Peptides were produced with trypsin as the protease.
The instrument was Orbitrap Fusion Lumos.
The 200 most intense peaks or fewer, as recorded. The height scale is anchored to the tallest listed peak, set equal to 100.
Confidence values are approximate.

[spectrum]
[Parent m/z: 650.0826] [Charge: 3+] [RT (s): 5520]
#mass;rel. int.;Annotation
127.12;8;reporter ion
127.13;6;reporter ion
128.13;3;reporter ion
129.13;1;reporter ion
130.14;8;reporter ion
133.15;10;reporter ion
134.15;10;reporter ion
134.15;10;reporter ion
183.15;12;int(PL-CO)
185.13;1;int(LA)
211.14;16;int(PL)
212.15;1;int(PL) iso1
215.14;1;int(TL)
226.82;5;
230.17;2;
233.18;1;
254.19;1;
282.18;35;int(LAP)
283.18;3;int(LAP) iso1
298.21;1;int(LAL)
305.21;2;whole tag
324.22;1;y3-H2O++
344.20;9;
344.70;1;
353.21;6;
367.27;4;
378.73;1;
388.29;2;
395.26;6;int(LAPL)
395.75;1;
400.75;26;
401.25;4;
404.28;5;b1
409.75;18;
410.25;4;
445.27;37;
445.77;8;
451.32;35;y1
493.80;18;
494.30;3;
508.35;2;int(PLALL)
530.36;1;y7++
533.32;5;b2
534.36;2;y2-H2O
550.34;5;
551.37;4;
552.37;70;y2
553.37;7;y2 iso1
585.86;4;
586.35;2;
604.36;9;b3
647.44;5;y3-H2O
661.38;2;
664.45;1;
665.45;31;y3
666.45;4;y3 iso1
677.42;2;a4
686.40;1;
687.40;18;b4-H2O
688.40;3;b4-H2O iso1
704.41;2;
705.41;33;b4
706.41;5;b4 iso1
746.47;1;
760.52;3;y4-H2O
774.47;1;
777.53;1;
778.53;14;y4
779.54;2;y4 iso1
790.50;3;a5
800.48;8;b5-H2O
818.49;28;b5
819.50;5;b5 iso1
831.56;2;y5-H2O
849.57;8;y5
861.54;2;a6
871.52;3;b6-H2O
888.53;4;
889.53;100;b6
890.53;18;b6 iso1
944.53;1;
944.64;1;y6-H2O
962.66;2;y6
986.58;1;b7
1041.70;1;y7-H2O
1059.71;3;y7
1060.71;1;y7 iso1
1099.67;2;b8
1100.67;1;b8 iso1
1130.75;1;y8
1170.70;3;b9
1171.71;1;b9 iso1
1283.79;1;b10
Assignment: (tmtpro)-VEATLAPLALLTK(tmtpro)
P(correct): 0.99
Also possible: none found
PTMs: a TMTpro tag on the N-terminus and a TMTpro tag on K13 | Elemental formula: C78[13C]14H160N16[15N]4O24 | Share of listed intensity explained: 76% | Backbone bonds with an ion: 12 of 12 | Residues the ladder does not order: none